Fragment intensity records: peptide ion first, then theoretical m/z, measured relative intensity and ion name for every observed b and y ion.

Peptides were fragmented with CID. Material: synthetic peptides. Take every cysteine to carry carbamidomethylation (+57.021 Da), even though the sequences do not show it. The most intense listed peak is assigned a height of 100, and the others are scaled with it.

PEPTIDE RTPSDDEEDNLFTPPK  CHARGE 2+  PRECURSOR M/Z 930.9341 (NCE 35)
1520.6499 <100.0> "b13"; 341.2183 <89.2> "y3"; 1045.4069 <82.2> "b9"; 816.4614 <70.8> "y7"; 672.2947 <59.6> "b6";
557.2678 <57.3> "b5"; 1304.6005 <42.7> "y11"; 1189.5735 <35.1> "y10"; 1419.6023 <29.8> "b12"; 1419.6274 <29.8> "y12";
442.2408 <19.6> "b4"; 442.2660 <19.6> "y4"; 1272.5338 <18.6> "b11"; 801.3373 <11.9> "b7"; 636.7706 <11.5> "b11(2+)";
1159.4498 <11.5> "b10"; 760.8286 <9.7> "b13(2+)"; 1060.5310 <6.5> "y9"; 802.3597 <5.4> "y14(2+)"; 809.3550 <5.3> "b14(2+)";
702.4185 <5.1> "y6"; 589.3344 <4.4> "y5"; 710.3047 <4.1> "b12(2+)"; 710.3174 <4.1> "y12(2+)"; 580.2285 <3.7> "b10(2+)";
1603.7123 <3.5> "y14"; 1506.6594 <2.5> "y13"; 1704.7599 <2.2> "y15"; 857.8814 <1.6> "b15(2+)"; 523.2071 <1.3> "b9(2+)";
753.8334 <0.9> "y13(2+)"; 355.2088 <0.8> "b3"; 466.2478 <0.8> "y8(2+)"; 852.8836 <0.7> "y15(2+)"; 1617.7028 <0.7> "b14";
1714.7555 <0.5> "b15"; 595.2904 <0.4> "y10(2+)"; 465.6936 <0.2> "b8(2+)"; 258.1561 <0.1> "b2"

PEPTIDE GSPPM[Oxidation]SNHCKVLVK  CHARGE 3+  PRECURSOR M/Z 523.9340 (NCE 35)
713.3707 <100.0> "y12(2+)"; 664.8443 <49.7> "y11(2+)"; 712.3447 <5.2> "b13(2+)"; 616.3179 <1.6> "y10(2+)"; 373.7333 <1.3> "y6(2+)";
542.8002 <1.2> "y9(2+)"; 499.2842 <1.1> "y8(2+)"; 442.2628 <1.0> "y7(2+)"; 486.2017 <0.9> "b5"; 458.3337 <0.8> "y4";
492.6867 <0.6> "b9(2+)"; 746.4593 <0.6> "y6"; 359.2653 <0.5> "y3"; 586.4286 <0.4> "y5"; 756.8867 <0.4> "y13(2+)";
246.1812 <0.3> "y2"; 687.2767 <0.3> "b7"; 412.6714 <0.3> "b8(2+)"; 242.1135 <0.3> "b3"; 339.1663 <0.2> "b4";
606.2684 <0.2> "b11(2+)"; 824.3356 <0.2> "b8"; 573.2337 <0.2> "b6"; 147.1128 <0.1> "y1"; 883.5182 <0.1> "y7";
556.7343 <0.1> "b10(2+)"; 1084.5931 <0.1> "y9"

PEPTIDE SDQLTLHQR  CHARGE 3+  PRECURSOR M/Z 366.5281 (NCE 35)
448.2591 <100.0> "y7(2+)"; 384.2298 <36.2> "y6(2+)"; 203.0663 <28.2> "b2"; 327.6877 <22.6> "y5(2+)"; 440.2365 <21.8> "y3";
505.7725 <21.1> "y8(2+)"; 175.1190 <10.6> "y1"; 331.1248 <4.6> "b3"; 220.6219 <3.1> "y3(2+)"; 277.1639 <2.7> "y4(2+)";
303.1775 <2.5> "y2"; 444.2089 <2.3> "b4"; 398.2034 <1.8> "b7(2+)"; 654.3682 <1.4> "y5"; 553.3205 <0.7> "y4";
545.2566 <0.4> "b5"; 658.3406 <0.1> "b6"; 767.4523 <0.1> "y6"

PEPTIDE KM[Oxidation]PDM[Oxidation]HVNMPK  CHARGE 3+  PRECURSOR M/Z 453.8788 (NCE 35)
436.7095 <100.0> "y7(2+)"; 616.2670 <55.2> "y10(2+)"; 558.7354 <31.7> "b9(2+)"; 607.2618 <30.4> "b10(2+)"; 542.7493 <26.7> "y9(2+)";
488.2173 <26.2> "b4"; 489.2490 <18.8> "y4"; 588.3174 <14.6> "y5"; 386.6595 <9.0> "b6(2+)"; 494.2230 <8.1> "y8(2+)";
493.2151 <8.0> "b8(2+)"; 375.2061 <6.7> "y3"; 244.1656 <6.5> "y2"; 147.1128 <6.4> "y1"; 276.1376 <5.4> "b2";
363.1918 <4.7> "y6(2+)"; 245.1281 <3.7> "y4(2+)"; 373.1904 <3.7> "b3"; 635.2527 <2.0> "b5"; 725.3763 <2.0> "y6";
187.0988 <1.5> "b3(2+)"; 318.1300 <0.8> "b5(2+)"; 772.3116 <0.7> "b6"; 987.4387 <0.5> "y8"; 188.1067 <0.4> "y3(2+)";
872.4117 <0.3> "y7"; 985.4230 <0.3> "b8"; 871.3801 <0.3> "b7"; 1116.4635 <0.3> "b9"; 1084.4915 <0.2> "y9"

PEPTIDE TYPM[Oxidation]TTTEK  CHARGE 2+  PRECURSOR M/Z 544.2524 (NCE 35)
412.1969 <100.0> "y7(2+)"; 823.3866 <60.7> "y7"; 265.1183 <14.1> "b2"; 493.7286 <0.9> "y8(2+)"; 579.2985 <0.8> "y5";
726.3339 <0.6> "y6"; 377.2031 <0.4> "y3"; 711.3018 <0.4> "b6"; 509.2065 <0.3> "b4"; 478.2508 <0.3> "y4";
941.3921 <0.2> "b8"; 610.2542 <0.2> "b5"; 362.1711 <0.1> "b3"; 986.4500 <0.1> "y8"; 812.3495 <0.1> "b7";
276.1554 <0.1> "y2"

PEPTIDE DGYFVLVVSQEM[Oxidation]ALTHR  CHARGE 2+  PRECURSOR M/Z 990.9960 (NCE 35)
1088.5153 <100.0> "y9"; 1187.5837 <75.0> "y10"; 1286.6521 <50.4> "y11"; 794.4083 <42.0> "b7"; 1399.7362 <40.4> "y12";
1237.6100 <39.2> "b11"; 695.3399 <38.6> "b6"; 873.4247 <32.0> "y7"; 933.4825 <30.8> "y16(2+)"; 413.2256 <26.5> "y3";
893.4767 <24.4> "b8"; 582.2559 <23.6> "b5"; 1001.4833 <23.6> "y8"; 526.3096 <20.7> "y4"; 980.5088 <19.3> "b9";
823.4402 <18.7> "y14(2+)"; 700.3718 <16.9> "y12(2+)"; 744.3821 <16.9> "y6"; 1806.8730 <15.3> "b16"; 904.9718 <13.5> "y15(2+)";
1455.6825 <12.7> "b13"; 1568.7665 <11.5> "b14"; 312.1779 <10.2> "y2"; 597.3467 <9.3> "y5"; 483.1874 <8.6> "b4";
1669.8142 <8.4> "b15"; 1384.6454 <7.9> "b12"; 1498.8046 <5.9> "y13"; 1108.5674 <5.0> "b10"; 501.2453 <4.7> "y8(2+)";
594.2955 <4.2> "y10(2+)"; 1645.8730 <3.7> "y14"; 336.1190 <3.6> "b3"

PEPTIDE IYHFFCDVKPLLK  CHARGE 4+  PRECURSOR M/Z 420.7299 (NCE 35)
522.9427 <100.0> "y12(3+)"; 349.2522 <28.1> "y6(2+)"; 492.2076 <27.8> "b7(2+)"; 470.3337 <15.0> "y4"; 468.5883 <7.3> "y11(3+)";
633.8494 <7.1> "y10(2+)"; 414.2136 <5.5> "b3"; 406.7657 <5.4> "y7(2+)"; 324.8564 <5.4> "y8(3+)"; 710.8577 <4.3> "b11(2+)";
486.7810 <4.0> "y8(2+)"; 560.3152 <3.6> "y9(2+)"; 404.1953 <3.0> "b9(3+)"; 373.8792 <2.0> "y9(3+)"; 598.4286 <1.8> "y5";
561.2820 <1.8> "b4"; 233.1705 <1.5> "y6(3+)"; 708.3504 <1.5> "b5"; 235.6705 <1.4> "y4(2+)"; 373.2809 <1.2> "y3";
434.6942 <1.1> "b6(2+)"; 147.1128 <1.1> "y1"; 260.1969 <0.8> "y2"; 697.4971 <0.8> "y6"; 983.4080 <0.8> "b7";
541.7418 <0.8> "b8(2+)"; 299.7180 <0.8> "y5(2+)"; 281.1446 <0.6> "b4(2+)"; 277.1547 <0.6> "b2"; 1082.4764 <0.5> "b8";
474.2409 <0.4> "b11(3+)"; 654.3157 <0.4> "b10(2+)"; 187.1441 <0.4> "y3(2+)"; 702.3788 <0.4> "y11(2+)"; 605.7893 <0.3> "b9(2+)";
868.3810 <0.3> "b6"; 436.5462 <0.3> "b10(3+)"; 207.6104 <0.2> "b3(2+)"; 200.1477 <0.2> "y5(3+)"; 271.5128 <0.1> "y7(3+)";
812.5240 <0.1> "y7"

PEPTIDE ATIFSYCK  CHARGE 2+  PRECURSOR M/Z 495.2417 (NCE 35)
704.3073 <100.0> "y5"; 817.3913 <56.0> "y6"; 409.1993 <53.3> "y6(2+)"; 557.2388 <44.8> "y4"; 470.2068 <14.6> "y3";
433.2445 <13.9> "b4"; 173.0921 <10.3> "b2"; 286.1761 <6.6> "b3"; 843.3705 <4.9> "b7"; 459.7231 <4.5> "y7(2+)";
520.2766 <3.8> "b5"; 307.1435 <3.7> "y2"; 147.1128 <1.4> "y1"; 918.4390 <1.0> "y7"; 683.3399 <0.9> "b6";
352.6573 <0.1> "y5(2+)"

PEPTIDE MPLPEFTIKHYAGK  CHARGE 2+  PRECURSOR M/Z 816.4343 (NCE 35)
597.3193 <100.0> "y10(2+)"; 645.8457 <93.2> "y11(2+)"; 702.3877 <72.1> "y12(2+)"; 1290.6841 <60.2> "y11"; 750.9141 <36.2> "y13(2+)";
703.3886 <35.0> "y6"; 342.1846 <33.5> "b3"; 714.8708 <28.1> "b12(2+)"; 743.3816 <25.5> "b13(2+)"; 715.3484 <19.4> "b6";
575.2936 <18.6> "y5"; 917.5203 <18.2> "y8"; 929.4801 <17.9> "b8"; 438.2347 <16.3> "y4"; 1357.6973 <15.4> "b11";
1403.7682 <13.3> "y12"; 1064.5887 <11.9> "y9"; 679.3523 <11.1> "b11(2+)"; 532.7980 <11.1> "y9(2+)"; 439.2374 <10.8> "b4";
529.2912 <10.3> "b9(2+)"; 459.2638 <9.2> "y8(2+)"; 1193.6313 <8.8> "y10"; 568.2800 <8.5> "b5"; 1428.7344 <8.5> "b12";
1057.5751 <8.0> "b9"; 1485.7559 <5.7> "b13"; 1194.6340 <3.6> "b10"; 275.1714 <3.2> "y3"

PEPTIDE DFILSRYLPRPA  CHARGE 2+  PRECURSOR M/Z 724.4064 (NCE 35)
666.8929 <100.0> "y11(2+)"; 631.3562 <18.3> "b10(2+)"; 1008.5513 <11.1> "b8"; 716.4090 <7.8> "y6"; 679.8826 <7.1> "b11(2+)";
440.2616 <7.1> "y4"; 553.3057 <5.4> "b9(2+)"; 553.3456 <5.4> "y5"; 263.1026 <3.0> "b2"; 376.1867 <2.9> "b3";
593.3588 <2.6> "y10(2+)"; 895.4672 <2.4> "b7"; 732.4039 <2.1> "b6"; 536.8167 <1.3> "y9(2+)"; 959.5421 <1.1> "y8";
1261.7052 <0.9> "b10"; 480.2747 <0.9> "y8(2+)"; 1105.6040 <0.7> "b9"; 489.2708 <0.7> "b4"; 576.3028 <0.6> "b5";
872.5101 <0.6> "y7"; 343.2088 <0.6> "y3"; 436.7587 <0.5> "y7(2+)"; 1072.6262 <0.4> "y9"; 366.7056 <0.2> "b6(2+)";
1185.7102 <0.1> "y10"; 448.2372 <0.1> "b7(2+)"; 1332.7787 <0.1> "y11"